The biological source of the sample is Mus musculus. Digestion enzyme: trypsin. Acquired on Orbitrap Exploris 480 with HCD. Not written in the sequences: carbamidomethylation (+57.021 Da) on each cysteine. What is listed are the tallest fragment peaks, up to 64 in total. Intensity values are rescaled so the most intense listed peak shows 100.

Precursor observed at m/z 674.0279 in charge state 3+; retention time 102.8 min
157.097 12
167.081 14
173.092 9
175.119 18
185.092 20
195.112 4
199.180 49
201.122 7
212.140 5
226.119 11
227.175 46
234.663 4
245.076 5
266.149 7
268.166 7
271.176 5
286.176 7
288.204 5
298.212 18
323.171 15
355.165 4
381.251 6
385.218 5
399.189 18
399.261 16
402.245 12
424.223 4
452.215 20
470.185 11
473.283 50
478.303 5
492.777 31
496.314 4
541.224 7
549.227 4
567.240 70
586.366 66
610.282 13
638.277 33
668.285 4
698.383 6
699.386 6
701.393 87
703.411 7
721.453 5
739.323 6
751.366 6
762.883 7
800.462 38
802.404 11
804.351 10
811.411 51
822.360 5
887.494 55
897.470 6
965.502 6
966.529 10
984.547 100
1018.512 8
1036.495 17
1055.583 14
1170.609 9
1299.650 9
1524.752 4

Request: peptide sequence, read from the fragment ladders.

Precursor: m/z 674.0279; charge: 3+; neutral mass: 2019.062 Da.

y series, read from the C-terminus, starting from water plus a proton (19.018):
y1 175.119: +156.101 = R
y2 288.204: +113.085 = L/I
y3 402.245: +114.041 = N
y4 473.283: +71.038 = A
y5 586.366: +113.083 = L/I
y6 701.393: +115.027 = D
y7 800.462: +99.069 = V
y8 887.494: +87.032 = S
y9 984.547: +97.053 = P
y10 1055.583: +71.036 = A
y11 1170.609: +115.026 = D
y12 1299.650: +129.041 = E
y14 1524.752: +225.102 = a gap that fits P + Q (order open)
Intact peptide (MH+) less the final y ion: 495.32 = a stretch of undetermined residues

b ladder as read from the N-terminus, with a proton (1.007) as the base:
b2 227.175: +226.168 = maybe L/I + L/I
b3 298.212: +71.037 = A
b4 399.261: +101.049 = T
b5 496.314: +97.053 = P

These singly charged ions give only part of the sequence: {226.168}ATP{225.102}EDAPSVDLANLR. Read L as L or I.

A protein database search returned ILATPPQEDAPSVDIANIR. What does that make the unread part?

- IL: calculated 226.168, observed 226.168
- PQ: calculated 225.111, observed 225.102
The whole peptide comes to 2019.064 Da, against 2019.062 measured.

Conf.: 99%
Peak labels:
157.10	int(PS-CO)
167.08	int(PS-H2O)
173.09	int(AT)
175.12	y1
185.09	int(PS)
195.11	int(PP)
199.18	a2
226.12	int(PQ)
227.18	b2
245.08	int(ED)
268.17	int(LAT-H2O)
271.18	y2-NH3
286.18	int(LAT)
288.20	y2
298.21	b3
323.17	int(PPQ)
381.25	b4-H2O
385.22	y3-NH3
399.19	int(PSVD)
399.26	b4
402.25	y3
452.22	int(PPQE)
470.19	int(PQED)
473.28	y4
478.30	b5-H2O
492.78	y9²⁺
496.31	b5
541.22	int(PQEDA)
567.24	int(PPQED)
586.37	y5
638.28	int(PPQEDA)
701.39	y6
703.41	b7-H2O
762.88	y14²⁺
800.46	y7
802.40	y15-H2O²⁺
811.41	y15²⁺
887.49	y8
966.53	y9-H2O
984.55	y9
1018.51	b10-H2O
1055.58	y10
1170.61	y11
1299.65	y12
1524.75	y14